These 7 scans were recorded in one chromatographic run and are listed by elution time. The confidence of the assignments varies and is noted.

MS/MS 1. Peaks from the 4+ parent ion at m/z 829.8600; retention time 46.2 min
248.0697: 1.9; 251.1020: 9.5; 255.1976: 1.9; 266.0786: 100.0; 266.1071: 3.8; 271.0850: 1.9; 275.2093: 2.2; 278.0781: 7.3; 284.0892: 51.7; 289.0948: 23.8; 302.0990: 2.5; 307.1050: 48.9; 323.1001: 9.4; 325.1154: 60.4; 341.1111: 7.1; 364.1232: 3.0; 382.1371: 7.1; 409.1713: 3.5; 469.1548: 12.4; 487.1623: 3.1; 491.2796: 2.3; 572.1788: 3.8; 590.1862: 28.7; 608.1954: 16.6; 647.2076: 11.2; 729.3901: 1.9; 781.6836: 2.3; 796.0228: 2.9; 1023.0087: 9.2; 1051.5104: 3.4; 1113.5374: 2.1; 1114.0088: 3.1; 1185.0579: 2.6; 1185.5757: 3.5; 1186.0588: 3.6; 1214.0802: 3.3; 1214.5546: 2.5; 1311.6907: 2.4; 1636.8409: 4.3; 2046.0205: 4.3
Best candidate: not identified

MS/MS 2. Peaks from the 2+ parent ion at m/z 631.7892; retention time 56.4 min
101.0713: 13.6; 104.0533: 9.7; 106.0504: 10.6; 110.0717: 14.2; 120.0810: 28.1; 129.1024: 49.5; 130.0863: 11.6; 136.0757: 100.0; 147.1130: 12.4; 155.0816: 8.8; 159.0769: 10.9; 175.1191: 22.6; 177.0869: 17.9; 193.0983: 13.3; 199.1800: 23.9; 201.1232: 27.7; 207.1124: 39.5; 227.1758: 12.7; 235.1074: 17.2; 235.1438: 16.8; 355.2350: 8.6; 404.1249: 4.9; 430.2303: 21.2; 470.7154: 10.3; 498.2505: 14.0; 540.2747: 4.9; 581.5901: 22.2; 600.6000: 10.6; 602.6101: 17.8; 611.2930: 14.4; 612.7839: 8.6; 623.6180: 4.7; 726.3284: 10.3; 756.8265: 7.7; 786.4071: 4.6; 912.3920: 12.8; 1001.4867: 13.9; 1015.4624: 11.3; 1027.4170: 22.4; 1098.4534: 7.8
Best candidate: LLQC(+57.02)DPSGSGAAS
Probability correct: 85%
Also possible: none
Peak assignments:
101.0713: 13.6 [immonium Q]; 104.0533: 9.7 [n/a]; 106.0504: 10.6 [y1]; 110.0717: 14.2 [n/a]; 120.0810: 28.1 [n/a]; 129.1024: 49.5 [n/a]; 130.0863: 11.6 [n/a]; 136.0757: 100.0 [n/a]; 147.1130: 12.4 [n/a]; 155.0816: 8.8 [n/a]; 159.0769: 10.9 [y2-H2O]; 175.1191: 22.6 [n/a]; 177.0869: 17.9 [y2]; 193.0983: 13.3 [n/a]; 199.1800: 23.9 [a2]; 201.1232: 27.7 [n/a]; 207.1124: 39.5 [n/a]; 227.1758: 12.7 [b2]; 235.1074: 17.2 [n/a]; 235.1438: 16.8 [n/a]; 355.2350: 8.6 [b3]; 404.1249: 4.9 [n/a]; 430.2303: 21.2 [n/a]; 470.7154: 10.3 [n/a]; 498.2505: 14.0 [n/a]; 540.2747: 4.9 [n/a]; 581.5901: 22.2 [n/a]; 600.6000: 10.6 [n/a]; 602.6101: 17.8 [n/a]; 611.2930: 14.4 [n/a]; 612.7839: 8.6 [n/a]; 623.6180: 4.7 [n/a]; 726.3284: 10.3 [n/a]; 756.8265: 7.7 [n/a]; 786.4071: 4.6 [n/a]; 912.3920: 12.8 [n/a]; 1001.4867: 13.9 [n/a]; 1015.4624: 11.3 [b10]; 1027.4170: 22.4 [n/a]; 1098.4534: 7.8 [n/a]

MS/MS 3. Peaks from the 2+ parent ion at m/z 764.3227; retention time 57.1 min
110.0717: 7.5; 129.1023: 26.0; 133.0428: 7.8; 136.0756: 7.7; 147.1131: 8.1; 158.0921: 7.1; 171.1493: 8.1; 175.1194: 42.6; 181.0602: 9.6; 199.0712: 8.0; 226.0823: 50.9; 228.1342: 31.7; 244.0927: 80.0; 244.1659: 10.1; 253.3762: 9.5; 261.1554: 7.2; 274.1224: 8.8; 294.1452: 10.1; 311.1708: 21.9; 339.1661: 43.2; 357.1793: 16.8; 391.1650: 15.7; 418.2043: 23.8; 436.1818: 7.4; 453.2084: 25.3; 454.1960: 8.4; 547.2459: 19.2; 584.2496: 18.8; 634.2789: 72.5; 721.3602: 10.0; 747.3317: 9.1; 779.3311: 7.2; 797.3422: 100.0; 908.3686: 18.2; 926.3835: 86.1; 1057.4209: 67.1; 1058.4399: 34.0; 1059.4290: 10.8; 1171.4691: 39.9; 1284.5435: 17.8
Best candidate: NELAMYEWNDDK
Probability correct: 40%
Also possible: none
Peak assignments:
110.0717: 7.5 [n/a]; 129.1023: 26.0 [y1-H2O]; 133.0428: 7.8 [n/a]; 136.0756: 7.7 [immonium Y]; 147.1131: 8.1 [y1]; 158.0921: 7.1 [n/a]; 171.1493: 8.1 [n/a]; 175.1194: 42.6 [n/a]; 181.0602: 9.6 [n/a]; 199.0712: 8.0 [n/a]; 226.0823: 50.9 [b2-H2O]; 228.1342: 31.7 [n/a]; 244.0927: 80.0 [b2]; 244.1659: 10.1 [n/a]; 253.3762: 9.5 [n/a]; 261.1554: 7.2 [n/a]; 274.1224: 8.8 [n/a]; 294.1452: 10.1 [n/a]; 311.1708: 21.9 [n/a]; 339.1661: 43.2 [b3-H2O]; 357.1793: 16.8 [b3]; 391.1650: 15.7 [n/a]; 418.2043: 23.8 [n/a]; 436.1818: 7.4 [n/a]; 453.2084: 25.3 [n/a]; 454.1960: 8.4 [n/a]; 547.2459: 19.2 [n/a]; 584.2496: 18.8 [n/a]; 634.2789: 72.5 [y10-NH3^2]; 721.3602: 10.0 [n/a]; 747.3317: 9.1 [n/a]; 779.3311: 7.2 [n/a]; 797.3422: 100.0 [n/a]; 908.3686: 18.2 [n/a]; 926.3835: 86.1 [n/a]; 1057.4209: 67.1 [n/a]; 1058.4399: 34.0 [n/a]; 1059.4290: 10.8 [n/a]; 1171.4691: 39.9 [y9]; 1284.5435: 17.8 [y10]

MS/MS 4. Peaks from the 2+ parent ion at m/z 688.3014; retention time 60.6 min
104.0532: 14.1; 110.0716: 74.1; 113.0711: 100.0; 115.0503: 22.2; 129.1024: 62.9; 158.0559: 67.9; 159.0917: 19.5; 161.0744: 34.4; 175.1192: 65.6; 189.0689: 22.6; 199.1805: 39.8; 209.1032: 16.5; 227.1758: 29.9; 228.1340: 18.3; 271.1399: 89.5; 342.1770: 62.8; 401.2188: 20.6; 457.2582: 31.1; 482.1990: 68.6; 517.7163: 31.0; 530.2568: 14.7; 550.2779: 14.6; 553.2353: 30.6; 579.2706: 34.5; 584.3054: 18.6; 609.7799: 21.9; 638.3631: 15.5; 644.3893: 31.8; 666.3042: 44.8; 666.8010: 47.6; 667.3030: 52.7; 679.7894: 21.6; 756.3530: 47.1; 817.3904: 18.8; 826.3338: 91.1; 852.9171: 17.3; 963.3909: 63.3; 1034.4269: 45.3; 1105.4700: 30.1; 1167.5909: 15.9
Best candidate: no peptide assigned

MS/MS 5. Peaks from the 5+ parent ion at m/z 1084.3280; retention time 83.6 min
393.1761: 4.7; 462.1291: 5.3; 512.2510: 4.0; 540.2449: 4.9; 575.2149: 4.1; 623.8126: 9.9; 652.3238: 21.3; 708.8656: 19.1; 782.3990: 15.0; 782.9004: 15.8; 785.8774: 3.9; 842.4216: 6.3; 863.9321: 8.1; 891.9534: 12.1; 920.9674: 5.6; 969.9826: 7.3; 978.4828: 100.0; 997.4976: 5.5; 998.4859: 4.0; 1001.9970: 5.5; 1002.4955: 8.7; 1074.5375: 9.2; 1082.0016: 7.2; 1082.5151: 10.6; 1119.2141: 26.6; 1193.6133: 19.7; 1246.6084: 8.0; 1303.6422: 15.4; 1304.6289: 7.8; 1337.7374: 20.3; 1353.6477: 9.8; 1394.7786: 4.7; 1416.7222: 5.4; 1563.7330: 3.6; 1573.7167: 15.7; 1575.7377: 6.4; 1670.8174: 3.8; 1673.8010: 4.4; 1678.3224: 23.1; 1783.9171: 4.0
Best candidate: no confident match

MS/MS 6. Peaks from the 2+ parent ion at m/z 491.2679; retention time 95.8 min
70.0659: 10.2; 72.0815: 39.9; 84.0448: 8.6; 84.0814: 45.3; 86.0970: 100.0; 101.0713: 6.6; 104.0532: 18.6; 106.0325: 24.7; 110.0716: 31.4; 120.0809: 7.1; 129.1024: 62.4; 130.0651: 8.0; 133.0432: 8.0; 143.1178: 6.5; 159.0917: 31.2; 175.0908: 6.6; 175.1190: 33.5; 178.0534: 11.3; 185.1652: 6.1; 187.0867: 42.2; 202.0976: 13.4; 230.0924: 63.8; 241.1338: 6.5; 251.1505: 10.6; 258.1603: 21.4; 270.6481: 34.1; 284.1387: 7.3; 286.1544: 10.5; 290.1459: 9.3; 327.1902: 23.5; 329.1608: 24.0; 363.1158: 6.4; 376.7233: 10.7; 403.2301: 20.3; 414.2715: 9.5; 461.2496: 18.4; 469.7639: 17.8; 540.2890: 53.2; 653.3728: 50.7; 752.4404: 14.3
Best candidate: no peptide assigned

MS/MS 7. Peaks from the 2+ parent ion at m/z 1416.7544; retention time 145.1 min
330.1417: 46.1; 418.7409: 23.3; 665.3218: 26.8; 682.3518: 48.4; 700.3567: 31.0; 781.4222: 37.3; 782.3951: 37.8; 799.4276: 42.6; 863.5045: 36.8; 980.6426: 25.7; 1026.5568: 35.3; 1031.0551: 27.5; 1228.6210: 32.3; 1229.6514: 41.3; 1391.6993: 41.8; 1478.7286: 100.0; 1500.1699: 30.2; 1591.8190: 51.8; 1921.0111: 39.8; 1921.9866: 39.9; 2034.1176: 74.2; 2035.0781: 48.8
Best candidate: no peptide assigned

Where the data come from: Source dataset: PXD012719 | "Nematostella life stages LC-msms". The sample originates from Nematostella vectensis. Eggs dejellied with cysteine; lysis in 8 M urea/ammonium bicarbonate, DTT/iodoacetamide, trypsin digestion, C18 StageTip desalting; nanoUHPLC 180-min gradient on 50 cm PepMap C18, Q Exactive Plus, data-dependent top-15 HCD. Peptides were produced with trypsin as the protease. Frag. method: HCD.